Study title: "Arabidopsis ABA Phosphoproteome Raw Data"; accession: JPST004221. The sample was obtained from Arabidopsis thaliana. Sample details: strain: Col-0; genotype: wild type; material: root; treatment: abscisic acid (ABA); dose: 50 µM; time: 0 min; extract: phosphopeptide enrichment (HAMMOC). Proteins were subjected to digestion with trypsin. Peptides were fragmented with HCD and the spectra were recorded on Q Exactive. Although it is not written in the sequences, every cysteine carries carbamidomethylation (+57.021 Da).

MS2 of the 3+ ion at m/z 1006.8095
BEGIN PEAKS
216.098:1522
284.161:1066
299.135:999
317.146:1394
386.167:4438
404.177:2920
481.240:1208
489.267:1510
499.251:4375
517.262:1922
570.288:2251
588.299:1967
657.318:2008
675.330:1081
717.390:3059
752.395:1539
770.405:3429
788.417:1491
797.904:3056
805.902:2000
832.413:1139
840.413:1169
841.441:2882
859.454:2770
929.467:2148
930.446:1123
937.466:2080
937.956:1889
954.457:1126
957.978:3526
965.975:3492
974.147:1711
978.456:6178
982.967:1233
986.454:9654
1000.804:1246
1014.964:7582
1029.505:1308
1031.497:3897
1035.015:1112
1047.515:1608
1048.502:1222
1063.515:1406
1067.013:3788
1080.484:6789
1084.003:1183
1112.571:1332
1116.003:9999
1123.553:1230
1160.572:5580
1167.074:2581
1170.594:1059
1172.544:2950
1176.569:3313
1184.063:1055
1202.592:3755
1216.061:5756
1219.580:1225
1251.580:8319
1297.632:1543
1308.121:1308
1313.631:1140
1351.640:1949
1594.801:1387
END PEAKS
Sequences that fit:
* TSQSIASLAMGPPS(+79.97)PSLHPSM(+15.99)QPSSSALR: leaning, 80%
* TSQSIASLAM(+15.99)GPPS(+79.97)PSLHPSMQPSSSALR: doubtful, 15%
These differ only in where the modification sits.
Observed mass: 3017.407 Da
Identified fragments, taking the likeliest candidate:
m/z 717.390: y7
m/z 1176.569: y11
m/z 1313.631: y12
m/z 657.318: y12^2
m/z 805.902: y15^2
m/z 986.454: y18^2
m/z 1014.964: y19^2
m/z 1080.484: y20^2
m/z 1116.003: y21^2
m/z 1172.544: y22^2
m/z 1216.061: y23^2
m/z 1251.580: y24^2
m/z 1308.121: y25^2
m/z 1351.640: y26^2
m/z 317.146: b3
m/z 404.177: b4
m/z 517.262: b5
m/z 588.299: b6
m/z 675.330: b7
m/z 788.417: b8
m/z 859.454: b9
m/z 1047.515: b11
m/z 1112.571: y11-CH4SO
m/z 840.413: y16-H3PO4^2
m/z 937.466: y18-H3PO4^2
m/z 954.457: y18-CH4SO^2
m/z 965.975: y19-H3PO4^2
m/z 982.967: y19-CH4SO^2
m/z 1031.497: y20-H3PO4^2
m/z 1067.013: y21-H3PO4^2
m/z 1084.003: y21-CH4SO^2
m/z 1123.553: y22-H3PO4^2
m/z 1167.074: y23-H3PO4^2
m/z 1184.063: y23-CH4SO^2
m/z 1202.592: y24-H3PO4^2
m/z 1219.580: y24-CH4SO^2
m/z 299.135: b3-H2O
m/z 386.167: b4-H2O
m/z 499.251: b5-H2O
m/z 570.288: b6-H2O
m/z 770.405: b8-H2O
m/z 841.441: b9-H2O
m/z 1029.505: b11-H2O
m/z 489.267: a5
m/z 974.147: p-H3PO4^3
m/z 1000.804: p-H2O^3
m/z 216.098: internal SQ